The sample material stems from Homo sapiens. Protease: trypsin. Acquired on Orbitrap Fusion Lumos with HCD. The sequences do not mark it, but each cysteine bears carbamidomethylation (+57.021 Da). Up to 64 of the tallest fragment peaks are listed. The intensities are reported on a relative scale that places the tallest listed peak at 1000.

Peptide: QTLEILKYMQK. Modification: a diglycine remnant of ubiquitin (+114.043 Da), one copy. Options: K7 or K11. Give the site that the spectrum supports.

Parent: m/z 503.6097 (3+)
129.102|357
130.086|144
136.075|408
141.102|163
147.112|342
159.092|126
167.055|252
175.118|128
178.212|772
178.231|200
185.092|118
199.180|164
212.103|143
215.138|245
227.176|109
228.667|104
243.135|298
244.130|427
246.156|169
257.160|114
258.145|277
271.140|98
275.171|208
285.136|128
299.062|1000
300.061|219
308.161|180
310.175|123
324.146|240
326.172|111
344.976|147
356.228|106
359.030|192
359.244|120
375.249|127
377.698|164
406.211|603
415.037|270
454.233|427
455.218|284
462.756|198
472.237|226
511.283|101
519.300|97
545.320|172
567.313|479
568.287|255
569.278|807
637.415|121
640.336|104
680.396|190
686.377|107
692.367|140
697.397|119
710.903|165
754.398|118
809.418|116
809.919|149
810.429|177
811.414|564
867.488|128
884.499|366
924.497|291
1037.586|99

Modification at K7 explains y1+ at 147.112, y2+ at 275.171 and y4+ at 569.278; modification at K11 does not. The position is K7, as in QTLEILK(gg)YMQK.

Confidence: confident, 99%
Matched peaks:
- 147.112: y1+
- 275.171: y2+
- 406.211: y3+
- 569.278: y4+
- 285.136: y4++
- 811.414: y5+
- 924.497: y6+
- 462.756: y6++
- 1037.586: y7+
- 519.300: y7++
- 472.237: b4+
- 129.102: y1-H2O+
- 130.086: y1-NH3+
- 257.160: y2-H2O+
- 258.145: y2-NH3+
- 212.103: b2-H2O+
- 326.172: b3-NH3+
- 454.233: b4-H2O+
- 455.218: b4-NH3+
- 567.313: b5-H2O+
- 568.287: b5-NH3+
- 680.396: b6-H2O+
- 199.180: internal-IL-CO
- 215.138: internal-TL
- 227.176: internal-IL
- 243.135: internal-LE
- 356.228: internal-LK(gg)
- 136.075: immonium Y